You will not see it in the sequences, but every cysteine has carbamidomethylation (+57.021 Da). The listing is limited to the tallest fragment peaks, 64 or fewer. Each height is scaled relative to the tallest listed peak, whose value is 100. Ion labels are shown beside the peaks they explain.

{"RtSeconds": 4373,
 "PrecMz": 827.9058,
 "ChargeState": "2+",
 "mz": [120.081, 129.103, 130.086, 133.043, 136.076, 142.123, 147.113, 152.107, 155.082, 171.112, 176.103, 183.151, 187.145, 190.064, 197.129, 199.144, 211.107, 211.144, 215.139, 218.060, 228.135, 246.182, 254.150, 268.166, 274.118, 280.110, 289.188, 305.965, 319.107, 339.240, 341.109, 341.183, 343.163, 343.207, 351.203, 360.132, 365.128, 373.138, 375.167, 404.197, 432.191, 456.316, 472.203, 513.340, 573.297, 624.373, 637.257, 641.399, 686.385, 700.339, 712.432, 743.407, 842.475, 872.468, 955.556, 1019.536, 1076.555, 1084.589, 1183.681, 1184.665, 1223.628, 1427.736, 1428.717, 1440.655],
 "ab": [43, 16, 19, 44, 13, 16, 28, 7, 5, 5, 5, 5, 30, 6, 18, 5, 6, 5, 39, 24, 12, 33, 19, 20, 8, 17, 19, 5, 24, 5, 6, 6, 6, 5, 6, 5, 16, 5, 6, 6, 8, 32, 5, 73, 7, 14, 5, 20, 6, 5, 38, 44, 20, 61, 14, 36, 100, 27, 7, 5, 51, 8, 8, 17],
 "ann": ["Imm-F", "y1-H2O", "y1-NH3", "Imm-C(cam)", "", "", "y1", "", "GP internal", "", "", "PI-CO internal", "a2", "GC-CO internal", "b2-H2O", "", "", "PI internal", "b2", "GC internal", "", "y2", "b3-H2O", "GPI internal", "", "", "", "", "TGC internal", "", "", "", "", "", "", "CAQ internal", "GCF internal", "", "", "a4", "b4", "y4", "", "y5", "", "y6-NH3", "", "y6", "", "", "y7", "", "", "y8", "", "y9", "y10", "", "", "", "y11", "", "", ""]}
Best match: LTGCFGFCAQGPIVK
Reliability: confident
Close rivals: -
Formula: C74H115N19O20S2
Calculated mass: 1653.8007 Da
Share of listed intensity explained: 71%
Backbone bonds with an ion: 11 of 14
Measured neutral mass: 1653.797 Da

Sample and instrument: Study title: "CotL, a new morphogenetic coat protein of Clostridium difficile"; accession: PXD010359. The sample is from Clostridioides difficile 630. enzyme=trypsin. Fragment spectra were generated by HCD and measured on Q Exactive HF.